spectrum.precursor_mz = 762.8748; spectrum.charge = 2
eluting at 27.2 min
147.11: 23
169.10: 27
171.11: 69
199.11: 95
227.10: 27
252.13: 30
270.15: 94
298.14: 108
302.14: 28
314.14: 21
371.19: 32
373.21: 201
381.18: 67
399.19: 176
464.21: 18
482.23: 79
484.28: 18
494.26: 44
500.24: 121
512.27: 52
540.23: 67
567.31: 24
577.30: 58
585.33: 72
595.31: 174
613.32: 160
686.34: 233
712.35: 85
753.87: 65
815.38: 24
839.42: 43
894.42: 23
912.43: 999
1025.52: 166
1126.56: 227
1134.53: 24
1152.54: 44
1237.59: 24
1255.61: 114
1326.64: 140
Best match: TPAETLPEPSEPEK
Reliability: 0.99
Elemental formula: C66H105N15O26 | Calculated mass: 1523.7355 Da | Mass error: -0.3 ppm | Intensity explained: 96% | Bonds covered: 10 of 13 | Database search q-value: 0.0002 | From protein: Uncharacterized protein (LOC112281545, A9TQB2) | Protein positions: 178-191
Identified fragments:
147.11 y1 +K
373.21 y3 +PE
686.34 y6 +PSE
815.38 y7 +E
912.43 y8 +P
1025.52 y9 +L
1126.56 y10 +T
1255.61 y11 +E
1326.64 y12 +A
712.35 y13^2 +P
199.11 b2 +TP
270.15 b3 +A
399.19 b4 +E
500.24 b5 +T
613.32 b6 +L
839.42 b8 +PE
1152.54 b11 +PSE
894.42 y8-18
1237.59 y11-18
252.13 b3-18
381.18 b4-18
482.23 b5-18
595.31 b6-18
1134.53 b11-18
171.11 a2
371.19 a4
585.33 a6
753.87 precursor-18^2
169.10 PA internal
227.10 PE internal
298.14 PAE internal
302.14 AET internal
314.14 EPS internal
512.27 PAETL internal
540.23 PEPSE internal

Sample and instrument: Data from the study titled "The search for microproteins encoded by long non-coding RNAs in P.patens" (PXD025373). In terms of species, the sample is from Physcomitrium patens. Sample conditions: material: gametophore; extract: endogenous peptides. Which protease was used? None; the peptides were measured undigested. Acquired on Q Exactive HF with HCD.